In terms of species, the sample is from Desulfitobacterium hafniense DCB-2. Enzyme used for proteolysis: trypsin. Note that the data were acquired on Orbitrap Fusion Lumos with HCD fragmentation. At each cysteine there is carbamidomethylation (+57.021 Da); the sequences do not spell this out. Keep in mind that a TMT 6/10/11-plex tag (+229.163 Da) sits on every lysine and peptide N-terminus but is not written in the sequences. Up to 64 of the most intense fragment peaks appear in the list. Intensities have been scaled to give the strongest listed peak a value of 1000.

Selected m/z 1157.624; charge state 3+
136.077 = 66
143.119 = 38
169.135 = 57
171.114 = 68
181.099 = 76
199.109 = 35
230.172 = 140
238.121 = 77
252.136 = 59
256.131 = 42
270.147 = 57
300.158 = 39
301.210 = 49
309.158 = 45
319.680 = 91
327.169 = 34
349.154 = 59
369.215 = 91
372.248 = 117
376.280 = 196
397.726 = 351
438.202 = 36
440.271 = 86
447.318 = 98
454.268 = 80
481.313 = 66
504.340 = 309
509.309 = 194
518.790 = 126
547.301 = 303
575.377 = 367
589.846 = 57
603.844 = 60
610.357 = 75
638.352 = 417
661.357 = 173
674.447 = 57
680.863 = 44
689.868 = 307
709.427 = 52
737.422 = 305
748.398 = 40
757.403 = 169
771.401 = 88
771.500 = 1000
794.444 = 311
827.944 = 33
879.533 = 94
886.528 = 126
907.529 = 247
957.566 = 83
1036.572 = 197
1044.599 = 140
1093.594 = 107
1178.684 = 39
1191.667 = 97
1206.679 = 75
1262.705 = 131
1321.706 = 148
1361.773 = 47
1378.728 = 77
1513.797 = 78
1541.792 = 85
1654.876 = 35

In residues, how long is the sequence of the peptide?
Peptide length = 31 residues.

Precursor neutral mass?
Subtract 1.00728 from the m/z and multiply the result by 3: 3469.850 Da.

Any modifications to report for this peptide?
No reportable modification.

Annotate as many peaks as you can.
imm Y 136.077 | int GI-CO 143.119 | int GI 171.114 | int PT-H2O 181.099 | int PT 199.109 | tag ion 230.172 | int GPT-H2O 238.121 | int PTA-H2O 252.136 | int GPT 256.131 | int PTA 270.147 | int GIE 300.158 | b1 301.210 | b4^2+ 319.680 | int GPTA 327.169 | b5^2+ 369.215 | b2 372.248 | y1 376.280 | b6^2+ 397.726 | y2 447.318 | b7^2+ 454.268 | a3 481.313 | y3 504.340 | b3 509.309 | b8^2+ 518.790 | b9^2+ 547.301 | y4 575.377 | b10^2+ 603.844 | a4 610.357 | b4 638.352 | b11^2+ 661.357 | y5 674.447 | b12-H2O^2+ 680.863 | b12^2+ 689.868 | a5 709.427 | b5 737.422 | b13^2+ 771.401 | y6 771.500 | b6 794.444 | b14^2+ 827.944 | a7 879.533 | y7 886.528 | b7 907.529 | y8 957.566 | b8 1036.572 | y9 1044.599 | b9 1093.594 | a10 1178.684 | y10 1191.667 | b10 1206.679 | y11 1262.705 | b11 1321.706 | y12 1361.773 | b12 1378.728 | a13 1513.797 | b13 1541.792 | b14 1654.876

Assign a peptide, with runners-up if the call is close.
#1 AAHEVGIEGLDGYLEGPTAVAFSADPVAGAK (secure)

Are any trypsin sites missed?
Missed cleavages: none.

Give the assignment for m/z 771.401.
Identity of m/z 771.401: b13^2+ - the first 13 residues (AAHEVGIEGLDGY), charge 2+.

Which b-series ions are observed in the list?
b1, b2, b3, b4, b5, b6, b7, b8, b9, b10, b11, b12, b13 and b14.

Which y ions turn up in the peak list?
y1, y2, y3, y4, y5, y6, y7, y8, y9, y10, y11 and y12.